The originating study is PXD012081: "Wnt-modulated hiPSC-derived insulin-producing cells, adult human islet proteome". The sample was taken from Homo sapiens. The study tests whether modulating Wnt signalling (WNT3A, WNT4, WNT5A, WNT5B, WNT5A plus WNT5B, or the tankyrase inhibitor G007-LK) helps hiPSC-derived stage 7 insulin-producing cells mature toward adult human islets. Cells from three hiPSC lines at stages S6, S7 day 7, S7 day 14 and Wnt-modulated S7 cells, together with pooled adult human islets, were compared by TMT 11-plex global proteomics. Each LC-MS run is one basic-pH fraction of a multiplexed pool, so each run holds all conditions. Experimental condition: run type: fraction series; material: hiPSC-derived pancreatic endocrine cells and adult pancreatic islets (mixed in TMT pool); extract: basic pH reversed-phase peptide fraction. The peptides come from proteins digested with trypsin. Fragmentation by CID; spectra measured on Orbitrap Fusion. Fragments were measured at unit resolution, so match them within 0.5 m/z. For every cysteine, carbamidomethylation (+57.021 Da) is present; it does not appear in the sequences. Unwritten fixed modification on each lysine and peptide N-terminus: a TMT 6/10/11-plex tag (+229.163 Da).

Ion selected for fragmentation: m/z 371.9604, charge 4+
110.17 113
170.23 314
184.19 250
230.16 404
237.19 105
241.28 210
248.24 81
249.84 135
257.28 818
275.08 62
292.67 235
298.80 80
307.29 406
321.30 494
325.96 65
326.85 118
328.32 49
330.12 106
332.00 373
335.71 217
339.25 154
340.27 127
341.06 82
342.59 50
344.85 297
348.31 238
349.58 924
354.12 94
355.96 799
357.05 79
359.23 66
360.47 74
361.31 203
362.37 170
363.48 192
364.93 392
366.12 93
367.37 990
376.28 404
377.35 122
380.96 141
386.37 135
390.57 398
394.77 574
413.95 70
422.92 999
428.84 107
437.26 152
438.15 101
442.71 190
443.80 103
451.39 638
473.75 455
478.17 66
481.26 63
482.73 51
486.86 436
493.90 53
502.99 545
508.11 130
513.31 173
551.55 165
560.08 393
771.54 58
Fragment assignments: 376.28 (y1+) | 513.31 (y2+) | 257.28 (y2++) | 292.67 (y3++) | 349.58 (y4++) | 422.92 (y5++) | 502.99 (y6++) | 335.71 (y6+++) | 560.08 (y7++) | 184.19 (b1++) | 481.26 (b2+) | 241.28 (b2++) | 321.30 (b3++) | 394.77 (b4++) | 451.39 (b5++) | 486.86 (b6++) | 359.23 (y1-NH3+) | 493.90 (y6-H2O++) | 339.25 (a1+) | 110.17 (imm(H)) | 377.35 (y1+ M+1)
Top hit: HNCFLAHK (prob. 99%)
Molecular formula: C61[13C]8H107N17[15N]2O15S | Theoretical neutral mass: 1483.8124 Da | Precursor mass error: +0.1 ppm | Explained intensity: 48% | Source protein: Alpha-fetoprotein (AFP, P02771) | Species: Homo sapiens | Residues whose order the peaks leave open: none